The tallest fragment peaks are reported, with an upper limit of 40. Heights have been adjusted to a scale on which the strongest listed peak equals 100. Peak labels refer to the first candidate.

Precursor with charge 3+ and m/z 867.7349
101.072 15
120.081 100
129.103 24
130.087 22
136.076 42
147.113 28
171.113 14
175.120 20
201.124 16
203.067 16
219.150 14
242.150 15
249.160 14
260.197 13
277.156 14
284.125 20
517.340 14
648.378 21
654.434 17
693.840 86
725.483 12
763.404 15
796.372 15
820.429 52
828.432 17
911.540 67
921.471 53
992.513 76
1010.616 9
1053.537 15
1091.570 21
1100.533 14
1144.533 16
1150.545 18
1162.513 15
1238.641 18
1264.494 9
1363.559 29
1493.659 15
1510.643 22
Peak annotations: y1 +K (147.113) | y2 +I (260.197) | y5 +SGL (517.340) | y6 +M (648.378) | y7 +D (763.404) | y8 +G (820.429) | y9 +T (921.471) | y10 +A (992.513) | y11 +V (1091.570) | y12 +F (1238.641) | y22++ (1150.545) | b2 +DS (203.067) | b12 (1264.494) | b13 +V (1363.559) | b14 +F (1510.643) | y1-H2O (129.103) | y1-NH3 (130.087) | b3-H2O (284.125) | b23-H2O++ (1162.513) | internal-VA (171.113) | internal-VT (201.124) | imm. F (120.081)
Top hit: DSVTC(cam)AGFSHDSVFVATGDMSGLIK
Match probability: 0.99
Also possible: -
Elemental formula: C111H173N29O39S2
Precursor mass error: -2.2 ppm
Matched intensity: 60%
Bonds covered: 13 of 24
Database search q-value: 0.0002
Species: Gallus gallus
Precursor neutral mass: 2600.183 Da
Residues the ladder does not order: D1-S2, T4-S12, S21-L23

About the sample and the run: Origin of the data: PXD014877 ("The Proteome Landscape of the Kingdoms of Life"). Conditions of this sample: organism: Gallus gallus; fraction: high-pH fraction 7. For digestion, trypsin was used. MS instrument: Q Exactive | fragmentation: HCD.